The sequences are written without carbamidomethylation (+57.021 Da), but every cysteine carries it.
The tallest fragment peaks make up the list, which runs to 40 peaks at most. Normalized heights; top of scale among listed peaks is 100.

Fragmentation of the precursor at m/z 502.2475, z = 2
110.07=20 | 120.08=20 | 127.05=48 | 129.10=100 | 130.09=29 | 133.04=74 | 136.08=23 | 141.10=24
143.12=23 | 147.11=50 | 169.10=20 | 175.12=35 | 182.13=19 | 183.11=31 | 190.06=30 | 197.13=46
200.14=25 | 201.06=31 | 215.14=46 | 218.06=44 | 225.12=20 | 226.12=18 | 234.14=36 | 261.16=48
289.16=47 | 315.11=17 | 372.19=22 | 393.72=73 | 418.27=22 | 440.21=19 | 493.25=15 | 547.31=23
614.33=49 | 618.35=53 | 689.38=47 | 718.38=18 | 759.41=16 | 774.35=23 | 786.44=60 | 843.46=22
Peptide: CGPAAEALSK (0.99)
PTMs: only the fixed ones | Mass error: +0.0 ppm | Bond coverage: 8 of 9 | Observed mass: 1002.480 Da | Order taken from the database: A7-L8
Fragment ions: 129.10 (y_1-H2O), 130.09 (y_1-NH3), 133.04 (a_1), 141.10 (internal PA-CO), 147.11 (y_1), 169.10 (internal PA), 190.06 (a_2), 218.06 (b_2), 226.12 (internal GPA), 234.14 (y_2), 315.11 (b_3), 393.72 (y_8^2), 418.27 (y_4), 440.21 (internal PAAEA), 493.25 (prec-H2O^2), 547.31 (y_5), 618.35 (y_6), 689.38 (y_7), 786.44 (y_8), 843.46 (y_9)

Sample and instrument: Organism of origin: Tenebrio molitor. Sample details: material: ovary; time: 1 days post-eclosion. Proteins were subjected to digestion with trypsin. Instrument: Q Exactive HF; fragmentation: HCD.